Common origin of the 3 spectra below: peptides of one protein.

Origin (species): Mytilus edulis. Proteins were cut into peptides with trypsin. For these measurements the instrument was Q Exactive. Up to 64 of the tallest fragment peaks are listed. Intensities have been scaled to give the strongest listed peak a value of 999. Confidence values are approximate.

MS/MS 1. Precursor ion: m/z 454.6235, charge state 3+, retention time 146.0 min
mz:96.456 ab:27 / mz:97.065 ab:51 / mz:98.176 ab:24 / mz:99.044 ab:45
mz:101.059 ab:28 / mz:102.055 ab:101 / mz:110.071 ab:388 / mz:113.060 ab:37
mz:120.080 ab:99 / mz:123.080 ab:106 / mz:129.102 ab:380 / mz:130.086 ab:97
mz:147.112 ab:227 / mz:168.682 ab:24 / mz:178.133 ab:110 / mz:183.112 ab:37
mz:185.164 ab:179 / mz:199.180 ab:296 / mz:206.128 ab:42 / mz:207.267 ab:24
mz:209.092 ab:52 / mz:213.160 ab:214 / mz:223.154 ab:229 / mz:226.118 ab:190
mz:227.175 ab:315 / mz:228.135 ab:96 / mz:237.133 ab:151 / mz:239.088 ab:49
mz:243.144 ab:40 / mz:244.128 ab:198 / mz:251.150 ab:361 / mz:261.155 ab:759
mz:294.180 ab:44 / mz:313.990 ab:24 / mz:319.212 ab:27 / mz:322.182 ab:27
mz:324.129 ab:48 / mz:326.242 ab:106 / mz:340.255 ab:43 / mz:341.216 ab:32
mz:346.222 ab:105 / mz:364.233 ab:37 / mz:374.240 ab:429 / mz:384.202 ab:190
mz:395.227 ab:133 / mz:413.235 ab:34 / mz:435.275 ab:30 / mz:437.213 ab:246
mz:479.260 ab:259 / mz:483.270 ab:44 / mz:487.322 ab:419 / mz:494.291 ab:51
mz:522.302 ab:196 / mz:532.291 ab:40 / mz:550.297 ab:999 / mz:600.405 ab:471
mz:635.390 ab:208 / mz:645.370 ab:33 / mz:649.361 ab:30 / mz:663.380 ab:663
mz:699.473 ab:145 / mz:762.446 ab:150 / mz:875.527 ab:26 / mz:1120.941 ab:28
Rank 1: QHLARRLLLNK (90%)
Fragment assignments: {"y2": 261.16, "y5": 600.41, "y3": 374.24, "y4": 487.32, "immonium H": 110.07, "y1-H2O": 129.10, "y1": 147.11, "y2-NH3": 244.13, "b6": 762.45, "y1-NH3": 130.09, "y2-H2O": 243.14, "int(LLN)": 341.22, "b7": 875.53}

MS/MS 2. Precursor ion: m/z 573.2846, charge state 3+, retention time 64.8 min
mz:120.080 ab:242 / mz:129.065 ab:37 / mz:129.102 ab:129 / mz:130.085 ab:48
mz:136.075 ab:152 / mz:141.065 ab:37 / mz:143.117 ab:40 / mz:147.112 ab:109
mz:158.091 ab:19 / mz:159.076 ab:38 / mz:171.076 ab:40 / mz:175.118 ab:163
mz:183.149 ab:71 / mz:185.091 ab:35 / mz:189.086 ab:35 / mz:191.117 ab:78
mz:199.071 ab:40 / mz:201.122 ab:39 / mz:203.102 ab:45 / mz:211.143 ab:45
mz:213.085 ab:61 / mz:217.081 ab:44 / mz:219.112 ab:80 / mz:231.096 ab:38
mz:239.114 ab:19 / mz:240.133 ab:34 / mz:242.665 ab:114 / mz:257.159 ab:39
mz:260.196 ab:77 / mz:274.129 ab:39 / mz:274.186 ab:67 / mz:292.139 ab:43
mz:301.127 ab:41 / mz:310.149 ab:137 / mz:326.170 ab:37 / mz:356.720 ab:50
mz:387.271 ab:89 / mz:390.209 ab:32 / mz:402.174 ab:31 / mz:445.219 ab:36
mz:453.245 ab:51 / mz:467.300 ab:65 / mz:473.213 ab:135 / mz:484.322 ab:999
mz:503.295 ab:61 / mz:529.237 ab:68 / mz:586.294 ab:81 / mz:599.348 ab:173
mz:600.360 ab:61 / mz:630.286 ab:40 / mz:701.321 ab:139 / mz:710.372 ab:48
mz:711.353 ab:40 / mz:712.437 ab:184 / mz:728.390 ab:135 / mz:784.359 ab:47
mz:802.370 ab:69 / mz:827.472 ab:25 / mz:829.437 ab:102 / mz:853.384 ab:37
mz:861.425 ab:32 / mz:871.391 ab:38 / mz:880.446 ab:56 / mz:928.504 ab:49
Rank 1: ATHYLDTSTEDPIVR (99%)
Fragment assignments: {"y4": 484.32, "y5": 599.35, "y1": 175.12, "immonium Y": 136.08, "b6": 701.32, "b3": 310.15, "b4": 473.21, "y6": 728.39, "y4^2": 242.67, "y7": 829.44, "y3": 387.27, "b5": 586.29, "int(PI-CO)": 183.15, "b7": 802.37, "int(HYLD)": 529.24, "y2": 274.19, "y4-NH3": 467.30, "int(DP)": 213.09, "b7-H2O": 784.36, "int(TE-CO)": 203.10, "int(PI)": 211.14, "int(DT)": 217.08, "b3-H2O": 292.14, "int(HY)": 301.13, "int(TS-H2O)": 171.08, "int(DT-H2O)": 199.07, "y2-NH3": 257.16, "int(TE)": 231.10, "b8-H2O": 871.39, "int(DPI)": 326.17, "a4": 445.22, "int(TS)": 189.09, "int(DP-CO)": 185.09, "int(THY)": 402.17, "int(TH)": 239.11, "y1-NH3": 158.09}

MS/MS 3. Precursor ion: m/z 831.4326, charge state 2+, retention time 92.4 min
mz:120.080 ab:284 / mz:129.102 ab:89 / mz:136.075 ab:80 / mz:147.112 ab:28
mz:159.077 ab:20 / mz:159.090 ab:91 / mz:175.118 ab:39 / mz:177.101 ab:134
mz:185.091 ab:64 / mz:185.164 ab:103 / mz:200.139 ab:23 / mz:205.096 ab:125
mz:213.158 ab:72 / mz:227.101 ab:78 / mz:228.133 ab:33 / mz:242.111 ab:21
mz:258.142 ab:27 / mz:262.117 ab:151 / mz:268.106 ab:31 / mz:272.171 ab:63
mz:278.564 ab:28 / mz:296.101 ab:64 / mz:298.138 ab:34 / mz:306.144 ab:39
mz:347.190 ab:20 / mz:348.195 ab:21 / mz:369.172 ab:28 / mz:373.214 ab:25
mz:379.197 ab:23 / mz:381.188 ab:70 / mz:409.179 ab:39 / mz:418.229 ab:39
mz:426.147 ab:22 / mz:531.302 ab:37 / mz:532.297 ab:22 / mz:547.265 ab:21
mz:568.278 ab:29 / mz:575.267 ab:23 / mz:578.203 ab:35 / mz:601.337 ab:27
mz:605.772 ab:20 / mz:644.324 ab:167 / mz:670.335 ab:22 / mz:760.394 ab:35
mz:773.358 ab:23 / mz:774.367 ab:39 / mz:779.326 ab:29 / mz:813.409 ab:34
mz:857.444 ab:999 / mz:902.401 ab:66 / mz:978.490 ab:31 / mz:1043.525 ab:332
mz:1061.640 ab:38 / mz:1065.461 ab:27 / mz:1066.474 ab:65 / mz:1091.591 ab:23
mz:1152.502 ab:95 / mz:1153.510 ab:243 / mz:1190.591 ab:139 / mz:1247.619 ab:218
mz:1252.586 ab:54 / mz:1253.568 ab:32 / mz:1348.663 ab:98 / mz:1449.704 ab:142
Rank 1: VLTTGFWPTQSATPR (99%)
Fragment assignments: {"y8": 857.44, "y9": 1043.53, "immonium F": 120.08, "y11": 1247.62, "y13": 1449.70, "y10": 1190.59, "a2": 185.16, "y12": 1348.66, "immonium W": 159.09, "b2": 213.16, "y2": 272.17, "y1": 175.12, "int(TGF)": 306.14, "y7": 760.39, "b6-H2O": 601.34, "y3": 373.21, "int(TG)": 159.08}
Likely co-fragmented peptide: GFGFVSYEEPEAAEK (2+), giving y1 147.11, b2 205.10, b3 262.12, y3 347.19, y4 418.23, y6 644.32, y8 902.40, y10 1152.50

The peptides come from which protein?
CUL3 (MEDL_20679, A0A8S3RAM4).

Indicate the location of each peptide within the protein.
ATHYLDTSTEDPIVR (240-254), QHLARRLLLNK (427-437), VLTTGFWPTQSATPR (500-514).

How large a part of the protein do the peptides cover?
Of 765 residues, they cover 41 (5%).